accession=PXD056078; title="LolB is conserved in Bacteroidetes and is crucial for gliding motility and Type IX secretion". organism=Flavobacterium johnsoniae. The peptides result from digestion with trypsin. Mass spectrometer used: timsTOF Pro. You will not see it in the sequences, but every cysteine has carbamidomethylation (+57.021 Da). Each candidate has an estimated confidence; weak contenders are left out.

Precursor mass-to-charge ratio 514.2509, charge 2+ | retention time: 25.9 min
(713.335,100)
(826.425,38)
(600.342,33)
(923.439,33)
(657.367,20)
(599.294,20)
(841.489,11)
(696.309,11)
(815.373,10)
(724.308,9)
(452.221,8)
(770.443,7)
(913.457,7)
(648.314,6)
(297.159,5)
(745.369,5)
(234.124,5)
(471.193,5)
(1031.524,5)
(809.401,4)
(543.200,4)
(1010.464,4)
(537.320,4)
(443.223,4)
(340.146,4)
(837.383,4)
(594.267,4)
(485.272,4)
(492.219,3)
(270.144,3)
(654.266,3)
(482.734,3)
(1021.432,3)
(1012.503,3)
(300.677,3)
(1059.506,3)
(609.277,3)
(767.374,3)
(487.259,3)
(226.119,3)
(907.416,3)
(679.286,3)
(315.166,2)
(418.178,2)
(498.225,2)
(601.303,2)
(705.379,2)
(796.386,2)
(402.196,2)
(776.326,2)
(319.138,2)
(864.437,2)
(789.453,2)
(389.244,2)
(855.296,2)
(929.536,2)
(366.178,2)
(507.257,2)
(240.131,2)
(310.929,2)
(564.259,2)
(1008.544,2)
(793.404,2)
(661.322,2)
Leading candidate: NSINFNYR
Probability correct: 0.99
Other candidates: n/a
Formula: C45H66N14O14
Calculated mass: 1026.4883 Da
Precursor mass error: -1.0 ppm
Protein match: Outer membrane receptor proteins, mostly Fe transport (SAMN05444388_113112, A0A1M5UEQ7)
Protein positions: 664-671
Taxon: Flavobacterium johnsoniae
Measured neutral mass: 1026.487 Da
Order taken from the database: N6-R8
Assignments:
ion	m/z
b3-H2O	297.159
b3	315.166
y3	452.221
y4	599.294
y5-NH3	696.309
y5	713.335
y6-NH3	809.401
y6	826.425
y7	913.457